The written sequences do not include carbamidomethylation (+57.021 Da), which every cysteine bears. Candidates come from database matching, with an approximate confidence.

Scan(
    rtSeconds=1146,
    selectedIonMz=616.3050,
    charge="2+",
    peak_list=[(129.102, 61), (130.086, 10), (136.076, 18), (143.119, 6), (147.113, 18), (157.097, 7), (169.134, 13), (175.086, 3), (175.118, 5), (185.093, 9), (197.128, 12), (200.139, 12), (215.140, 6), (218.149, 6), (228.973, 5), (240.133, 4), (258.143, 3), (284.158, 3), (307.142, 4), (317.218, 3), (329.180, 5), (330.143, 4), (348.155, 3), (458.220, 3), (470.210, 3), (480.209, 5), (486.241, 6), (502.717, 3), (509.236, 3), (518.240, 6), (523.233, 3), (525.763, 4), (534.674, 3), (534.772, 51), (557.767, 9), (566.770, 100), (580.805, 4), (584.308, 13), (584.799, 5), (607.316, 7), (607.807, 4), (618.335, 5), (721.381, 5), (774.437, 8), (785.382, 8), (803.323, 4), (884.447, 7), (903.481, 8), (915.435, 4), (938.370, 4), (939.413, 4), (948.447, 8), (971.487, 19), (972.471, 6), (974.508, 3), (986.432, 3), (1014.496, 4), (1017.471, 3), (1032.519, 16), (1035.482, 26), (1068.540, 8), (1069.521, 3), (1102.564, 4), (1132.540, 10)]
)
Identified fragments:
y1	147.113
y4	480.209
y6	785.382
y7	948.447
y8	1035.482
y8^2	518.240
y9	1132.540
y9^2	566.770
b2	197.128
b3	284.158
y1-18	129.102
y1-17	130.086
y2-18	258.143
y6-64	721.381
y7-64	884.447
y8-64	971.487
y8-18	1017.471
y8-64^2	486.241
y8-18^2	509.236
y9-64	1068.540
y9-64^2	534.772
y9-18^2	557.767
b8-17	939.413
b8-17^2	470.210
a2	169.134
parent-64^2	584.308
internal PS-28	157.097
internal PS	185.093
internal K[+14.0157]G	200.139
internal PSY-18	330.143
internal PSY	348.155
imm Y	136.076
Top candidate: VPSYYK[+14.0157]GM[+15.9949]EK
Conf.: 85%
Modified residues: methylation on K6 and oxidation on M8 | Formula: C56H86N12O17S | Precursor mass error: -0.0 ppm | Share of listed intensity explained: 75% | Precursor neutral mass: 1230.595 Da | Residues whose order the peaks leave open: Y5-K6, G7-E9

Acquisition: Sample conditions: organism: Metallosphaera javensis and Candidatus Micrarchaeota ARM-1; material: whole cells; treatment: co-culture with symbiont ARM-1. Proteins were cut into peptides with trypsin. The instrument in this experiment was Orbitrap Exploris 480; ions were fragmented by HCD.